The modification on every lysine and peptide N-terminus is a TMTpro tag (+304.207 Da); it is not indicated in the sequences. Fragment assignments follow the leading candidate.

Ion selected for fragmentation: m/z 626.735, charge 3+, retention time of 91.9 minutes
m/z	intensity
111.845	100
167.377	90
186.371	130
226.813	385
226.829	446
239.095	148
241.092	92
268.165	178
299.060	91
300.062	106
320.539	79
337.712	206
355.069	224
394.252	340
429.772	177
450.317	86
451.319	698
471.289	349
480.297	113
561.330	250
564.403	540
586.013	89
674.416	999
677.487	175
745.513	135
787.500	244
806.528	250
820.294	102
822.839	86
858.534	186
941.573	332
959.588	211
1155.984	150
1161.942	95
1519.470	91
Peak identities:
b4: 674.416
y1: 451.319
y2: 564.403
b7-H2O: 941.573
b3: 561.330
y4: 806.528
b5: 787.500
b7: 959.588
b6: 858.534
y3: 677.487
Candidate: QAGILATIELLK, very high
Elemental formula: C74[13C]14H154N16[15N]4O23
Calculated monoisotopic mass: 1877.1847 Da
Protein match: Endonuclease III (nth, Q6MQ89)
Protein's organism: Bdellovibrio bacteriovorus
Order not shown by the fragments: Q1-G3

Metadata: Sample from Bdellovibrio bacteriovorus HD100. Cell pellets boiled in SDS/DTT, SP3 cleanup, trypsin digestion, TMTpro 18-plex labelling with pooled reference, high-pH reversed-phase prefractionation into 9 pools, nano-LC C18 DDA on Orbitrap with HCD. Experimental condition: strain: HD100 and K-12 MG1655; material: cell pellet; genotype: wild type; medium: Ca/HEPES buffer. The protein sample was treated with trypsin for digestion. Recorded on Orbitrap Fusion Lumos.